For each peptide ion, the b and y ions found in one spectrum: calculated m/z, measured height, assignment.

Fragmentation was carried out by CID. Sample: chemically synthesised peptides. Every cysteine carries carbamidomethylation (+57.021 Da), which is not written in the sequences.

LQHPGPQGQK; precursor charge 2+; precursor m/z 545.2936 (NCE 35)
242.150 (83)[b2] 267.145 (2)[b5²⁺] 275.171 (5)[y2] 279.156 (1)[y5²⁺] 332.193 (23)[y3] 356.193 (74)[y7²⁺]
379.209 (538)[b3] 408.212 (11)[b8²⁺] 424.722 (786)[y8²⁺] 460.251 (8)[y4] 476.262 (13)[b4] 488.752 (31)[y9²⁺]
533.283 (77)[b5] 557.304 (38)[y5] 614.326 (95)[y6] 630.336 (9)[b6] 711.378 (1000)[y7] 758.394 (30)[b7]
815.416 (6)[b8] 848.437 (291)[y8] 943.474 (61)[b9] 976.496 (1)[y9]

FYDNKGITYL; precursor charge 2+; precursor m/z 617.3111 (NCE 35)
295.165 (208)[y2] 311.139 (213)[b2] 363.166 (4)[b6²⁺] 396.213 (96)[y3] 426.166 (56)[b3] 462.245 (24)[y8²⁺]
470.232 (31)[b8²⁺] 509.297 (49)[y4] 540.209 (101)[b4] 543.777 (201)[y9²⁺] 551.764 (458)[b9²⁺] 566.318 (40)[y5]
668.304 (49)[b5] 694.413 (73)[y6] 725.325 (16)[b6] 808.456 (77)[y7] 838.409 (284)[b7] 923.483 (1000)[y8]
939.457 (323)[b8] 1086.547 (38)[y9] 1102.520 (86)[b9]

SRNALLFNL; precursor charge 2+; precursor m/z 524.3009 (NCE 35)
215.114 (2)[b4²⁺] 244.140 (25)[b2] 246.145 (329)[y2] 328.198 (4)[b6²⁺] 358.183 (24)[b3] 393.213 (708)[y3]
401.732 (55)[b7²⁺] 429.220 (50)[b4] 458.754 (870)[b8²⁺] 506.297 (655)[y4] 542.305 (452)[b5] 619.381 (62)[y5]
655.389 (1000)[b6] 690.419 (10)[y6] 802.457 (725)[b7] 804.461 (52)[y7] 916.500 (79)[b8] 960.562 (1)[y8]

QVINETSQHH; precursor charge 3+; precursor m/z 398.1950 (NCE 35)
156.077 (223)[y1] 211.101 (78)[y3²⁺] 228.134 (55)[b2] 254.617 (69)[y4²⁺] 293.136 (35)[y2] 305.141 (194)[y5²⁺]
341.218 (32)[b3] 369.662 (181)[y6²⁺] 421.194 (42)[y3] 426.683 (1000)[y7²⁺] 455.261 (39)[b4] 483.225 (603)[y8²⁺]
508.226 (171)[y4] 519.254 (207)[b9²⁺] 532.760 (20)[y9²⁺] 584.304 (39)[b5] 609.274 (46)[y5] 685.352 (2)[b6]
738.317 (8)[y6] 772.384 (2)[b7] 852.359 (3)[y7]